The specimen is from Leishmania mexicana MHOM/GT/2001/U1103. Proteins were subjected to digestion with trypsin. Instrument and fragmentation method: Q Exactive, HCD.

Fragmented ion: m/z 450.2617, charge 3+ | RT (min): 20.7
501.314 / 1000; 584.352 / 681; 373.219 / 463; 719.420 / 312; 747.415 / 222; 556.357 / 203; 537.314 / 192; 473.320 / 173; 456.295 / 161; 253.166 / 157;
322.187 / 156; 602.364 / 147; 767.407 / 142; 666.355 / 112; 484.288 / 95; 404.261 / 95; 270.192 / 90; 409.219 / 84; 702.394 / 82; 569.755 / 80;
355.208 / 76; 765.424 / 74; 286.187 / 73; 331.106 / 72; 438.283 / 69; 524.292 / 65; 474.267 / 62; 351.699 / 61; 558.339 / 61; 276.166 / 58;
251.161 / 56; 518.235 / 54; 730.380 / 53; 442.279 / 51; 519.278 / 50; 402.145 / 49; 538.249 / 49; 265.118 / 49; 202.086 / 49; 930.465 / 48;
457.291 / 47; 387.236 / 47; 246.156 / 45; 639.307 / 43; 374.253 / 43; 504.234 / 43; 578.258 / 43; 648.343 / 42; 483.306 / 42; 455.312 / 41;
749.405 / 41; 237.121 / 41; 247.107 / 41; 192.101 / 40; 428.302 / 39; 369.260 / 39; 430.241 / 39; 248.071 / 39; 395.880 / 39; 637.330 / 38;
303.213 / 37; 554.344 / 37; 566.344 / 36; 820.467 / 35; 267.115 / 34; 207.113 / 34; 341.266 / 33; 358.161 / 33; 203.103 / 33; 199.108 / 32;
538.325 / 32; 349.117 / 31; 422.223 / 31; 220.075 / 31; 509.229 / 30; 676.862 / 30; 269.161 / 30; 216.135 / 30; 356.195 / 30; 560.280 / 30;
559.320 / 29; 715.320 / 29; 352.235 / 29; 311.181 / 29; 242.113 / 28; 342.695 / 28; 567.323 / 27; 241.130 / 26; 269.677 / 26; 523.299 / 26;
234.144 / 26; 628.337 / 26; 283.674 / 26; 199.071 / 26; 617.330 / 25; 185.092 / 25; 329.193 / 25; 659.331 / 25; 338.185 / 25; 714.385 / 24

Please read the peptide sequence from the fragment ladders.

At charge 3+, a precursor m/z of 450.2617 gives a neutral mass of 1347.763 Da.

y ladder, read from the C-terminal end, beginning with water plus a proton (19.018):
y2 303.213: +284.195 = a gap that may be K + R (this step gives no order)
y3 404.261: +101.048 = T
y4 501.314: +97.053 = P
y5 602.364: +101.050 = T
y6 765.424: +163.060 = Y
Step from the final y ion to the whole peptide (MH+): 583.35 = residues left unassigned

b ladder, starting at 1.007 for a proton, read from the N-terminus:
b2 270.192: +269.185 = a gap that may be L/I + R (this step gives no order)
b3 369.260: +99.068 = V
b4 456.295: +87.035 = S
b5 584.352: +128.057 = Q
b6 747.415: +163.063 = Y

From these steps alone: <gap 269.185>VSQYTPT<gap 284.195>.

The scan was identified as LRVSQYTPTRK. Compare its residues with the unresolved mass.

LR weighs 269.185, for the gap of 269.185.
RK weighs 284.196, for the gap of 284.195.
Whole peptide: calculated 1347.762 Da, measured 1347.763.

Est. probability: 99%
Annotation:
ion	m/z
int TP	199.108
int YT-CO	237.121
int YT-H2O	247.107
y4^2	251.161
b2-NH3	253.166
int YT	265.118
b2	270.192
b5-H2O^2	283.674
y2-NH3	286.187
y2	303.213
a3	341.266
b3-NH3	352.235
int PTR	355.208
b3	369.260
y3-NH3	387.236
y3	404.261
b4-H2O	438.283
b4	456.295
y4-H2O	483.306
y4-NH3	484.288
y4	501.314
a5	556.357
b5-H2O	566.344
b5-NH3	567.323
b5	584.352
y5	602.364
a6	719.420
b6	747.415
y6	765.424
Apparently also in the isolation window: C(+57.02)STAYTEYARK, charge 3, m/z 450.54; its peaks: b2 248.071, b3 349.117, y3 374.253, y4 537.314, y5 666.355, y6 767.407, y7 930.465